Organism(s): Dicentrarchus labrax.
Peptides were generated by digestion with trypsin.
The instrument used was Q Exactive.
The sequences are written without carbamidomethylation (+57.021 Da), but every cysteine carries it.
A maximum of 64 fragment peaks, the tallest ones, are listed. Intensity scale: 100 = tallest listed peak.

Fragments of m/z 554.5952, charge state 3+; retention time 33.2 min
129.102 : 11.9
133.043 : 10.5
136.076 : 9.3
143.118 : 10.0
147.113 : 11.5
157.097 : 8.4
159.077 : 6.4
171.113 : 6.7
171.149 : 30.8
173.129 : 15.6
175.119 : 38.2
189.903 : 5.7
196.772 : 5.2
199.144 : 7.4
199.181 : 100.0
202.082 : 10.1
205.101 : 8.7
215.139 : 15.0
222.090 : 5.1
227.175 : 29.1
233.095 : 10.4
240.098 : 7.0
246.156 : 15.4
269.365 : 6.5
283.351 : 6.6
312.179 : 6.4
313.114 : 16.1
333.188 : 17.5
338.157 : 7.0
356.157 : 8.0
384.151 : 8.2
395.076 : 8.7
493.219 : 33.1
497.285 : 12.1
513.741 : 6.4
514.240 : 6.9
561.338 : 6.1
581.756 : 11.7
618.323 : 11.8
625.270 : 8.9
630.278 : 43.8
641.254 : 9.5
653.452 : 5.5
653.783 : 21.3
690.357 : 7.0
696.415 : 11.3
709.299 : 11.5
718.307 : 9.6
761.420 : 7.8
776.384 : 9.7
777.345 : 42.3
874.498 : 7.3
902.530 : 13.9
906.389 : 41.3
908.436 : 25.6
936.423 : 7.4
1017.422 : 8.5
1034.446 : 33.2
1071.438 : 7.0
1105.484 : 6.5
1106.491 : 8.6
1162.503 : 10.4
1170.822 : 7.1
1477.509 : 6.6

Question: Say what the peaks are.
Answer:
175.12 → y1
246.16 → y2
333.19 → y3
493.22 → y4
630.28 → y5
777.35 → y6
906.39 → y7
1034.45 → y8
1105.48 → y9
1162.50 → y10
581.76 → y10 2+
625.27 → y11 2+
653.78 → y12 2+
718.31 → y13 2+
227.18 → b2
1017.42 → y8-NH3
709.30 → y13-H2O 2+
199.18 → a2
159.08 → int SA
202.08 → int GSG
133.04 → Imm-C(cam)
1106.49 → y9 iso1

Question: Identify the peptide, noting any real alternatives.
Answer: ILEGSGAQEFHCSAR
Certainty: 0.99
Lower-ranked matches: -